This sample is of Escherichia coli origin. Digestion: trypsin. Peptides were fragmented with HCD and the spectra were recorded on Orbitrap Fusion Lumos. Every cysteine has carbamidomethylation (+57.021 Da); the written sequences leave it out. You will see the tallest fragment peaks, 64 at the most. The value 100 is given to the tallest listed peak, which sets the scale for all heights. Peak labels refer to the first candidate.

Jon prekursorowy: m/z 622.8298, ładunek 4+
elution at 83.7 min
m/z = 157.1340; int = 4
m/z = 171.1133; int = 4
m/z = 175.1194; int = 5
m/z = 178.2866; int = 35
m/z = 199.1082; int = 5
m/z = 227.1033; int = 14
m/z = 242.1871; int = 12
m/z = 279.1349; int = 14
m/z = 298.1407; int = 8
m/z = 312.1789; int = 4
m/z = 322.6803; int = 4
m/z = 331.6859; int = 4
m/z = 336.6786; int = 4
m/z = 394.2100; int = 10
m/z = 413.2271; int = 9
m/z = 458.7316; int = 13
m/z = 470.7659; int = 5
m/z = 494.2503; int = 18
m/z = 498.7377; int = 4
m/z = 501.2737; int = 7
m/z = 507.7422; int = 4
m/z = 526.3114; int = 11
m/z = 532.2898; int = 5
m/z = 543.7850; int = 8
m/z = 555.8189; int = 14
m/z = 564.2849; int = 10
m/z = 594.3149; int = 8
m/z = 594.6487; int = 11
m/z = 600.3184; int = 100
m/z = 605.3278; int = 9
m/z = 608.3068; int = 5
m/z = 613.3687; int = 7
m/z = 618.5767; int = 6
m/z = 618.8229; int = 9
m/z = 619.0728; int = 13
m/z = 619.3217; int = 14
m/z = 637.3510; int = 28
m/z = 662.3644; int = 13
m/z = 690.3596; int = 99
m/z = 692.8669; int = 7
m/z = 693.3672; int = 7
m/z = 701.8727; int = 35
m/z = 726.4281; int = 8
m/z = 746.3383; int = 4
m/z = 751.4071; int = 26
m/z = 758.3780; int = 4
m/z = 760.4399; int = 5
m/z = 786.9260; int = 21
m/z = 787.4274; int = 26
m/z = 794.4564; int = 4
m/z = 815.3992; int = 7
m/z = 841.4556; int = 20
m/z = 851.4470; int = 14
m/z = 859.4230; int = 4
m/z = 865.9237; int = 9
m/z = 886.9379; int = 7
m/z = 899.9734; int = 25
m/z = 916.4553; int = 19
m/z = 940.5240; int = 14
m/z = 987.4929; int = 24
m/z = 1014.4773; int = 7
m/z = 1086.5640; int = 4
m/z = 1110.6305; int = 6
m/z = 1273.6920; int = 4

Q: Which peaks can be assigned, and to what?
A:
* 171.11 = int AV
* 175.12 = y1
* 199.11 = int PE-28
* 227.10 = int PE
* 298.14 = int APE
* 312.18 = y2
* 336.68 = b6-18^2+
* 394.21 = b7^2+
* 413.23 = y3
* 458.73 = b8^2+
* 470.77 = y8^2+
* 494.25 = b9^2+
* 501.27 = y13^3+
* 526.31 = y4
* 532.29 = b4
* 543.79 = b10^2+
* 555.82 = y10^2+
* 600.32 = y16^3+
* 608.31 = b11^2+
* 618.58 = precursor-17^4+
* 618.82 = precursor-17^4+ 13C
* 619.07 = precursor-17^4+ 13C2
* 619.32 = b5
* 637.35 = y11^2+
* 662.36 = a6
* 690.36 = b6
* 692.87 = y12-18^2+
* 693.37 = y12-18^2+ 13C
* 701.87 = y12^2+
* 726.43 = y6
* 751.41 = y13^2+
* 786.93 = y14^2+
* 787.43 = y14^2+ 13C
* 841.46 = y7
* 851.45 = y15^2+
* 899.97 = y16^2+
* 916.46 = b8
* 940.52 = y8
* 987.49 = b9
* 1086.56 = b10
* 1110.63 = y10
* 1273.69 = y11

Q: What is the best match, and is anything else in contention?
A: DRFLSAPEAVEYGLVDSILTHR [almost certain]

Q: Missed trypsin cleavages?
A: 1, C-terminal to R2.

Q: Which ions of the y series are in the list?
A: y1, y2, y3, y4, y6, y7, y8, y10, y11, y12, y13, y14, y15 and y16.

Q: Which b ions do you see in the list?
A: b4, b5, b6, b7, b8, b9, b10 and b11.